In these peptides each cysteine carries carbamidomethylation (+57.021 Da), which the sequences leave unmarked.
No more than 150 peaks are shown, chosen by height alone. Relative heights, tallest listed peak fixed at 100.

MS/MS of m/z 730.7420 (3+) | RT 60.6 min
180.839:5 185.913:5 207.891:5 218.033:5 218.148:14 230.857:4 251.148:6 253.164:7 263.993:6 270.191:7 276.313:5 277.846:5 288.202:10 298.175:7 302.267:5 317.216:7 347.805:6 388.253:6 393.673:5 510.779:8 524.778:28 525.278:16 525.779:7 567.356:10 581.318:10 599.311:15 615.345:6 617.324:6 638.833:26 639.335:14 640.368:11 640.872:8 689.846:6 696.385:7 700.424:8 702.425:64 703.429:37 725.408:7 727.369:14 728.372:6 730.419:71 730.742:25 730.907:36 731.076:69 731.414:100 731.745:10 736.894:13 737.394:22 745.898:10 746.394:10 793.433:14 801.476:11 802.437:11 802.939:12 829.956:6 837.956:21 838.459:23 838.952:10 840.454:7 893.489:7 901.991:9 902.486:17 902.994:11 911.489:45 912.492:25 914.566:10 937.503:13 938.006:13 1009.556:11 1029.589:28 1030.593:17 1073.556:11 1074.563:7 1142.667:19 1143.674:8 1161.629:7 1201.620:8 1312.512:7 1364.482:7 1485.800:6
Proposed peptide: ERVVDQLAHIDLTLAQAVAK
ID confidence: 99%
Mods: none
Monoisotopic mass: 2189.2168 Da
Precursor mass error: -5.8 ppm
Matched intensity: 50%
Bond coverage: 14 of 19
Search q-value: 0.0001
Neutral mass: 2189.204 Da
Peak labels: 218.148 (y2 +AK) | 317.216 (y3 +V) | 388.253 (y4 +A) | 700.424 (y7 +LAQ) | 801.476 (y8 +T) | 914.566 (y9 +L) | 1029.589 (y10 +D) | 1142.667 (y11 +I) | 640.368 (y12++ +H) | 599.311 (b5) | 727.369 (b6 +Q) | 840.454 (b7 +L) | 911.489 (b8 +A) | 524.778 (b9++ +H) | 1161.629 (b10 +I) | 581.318 (b10++) | 638.833 (b11++ +D) | 745.898 (b13++ +LT) | 802.437 (b14++ +L) | 837.956 (b15++ +A) | 901.991 (b16++ +Q) | 937.503 (b17++ +A) | 736.894 (b13-H2O++) | 793.433 (b14-H2O++) | 730.742 (precursor+++) | 251.148 (int HI) | 525.278 (b9++ isotope) | 525.779 (b9++ 2nd isotope) | 639.335 (b11++ isotope) | 640.872 (y12++ isotope) | 728.372 (b6 isotope) | 737.394 (b13-H2O++ isotope) | 746.394 (b13++ isotope) | 802.939 (b14++ isotope) | 838.459 (b15++ isotope) | 902.486 (b16++ isotope) | 902.994 (b16++ 2nd isotope) | 912.492 (b8 isotope) | 938.006 (b17++ isotope) | 1030.593 (y10 isotope) | 1143.674 (y11 isotope)

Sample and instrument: The digesting enzyme was trypsin. Setup: Orbitrap Fusion Lumos, HCD.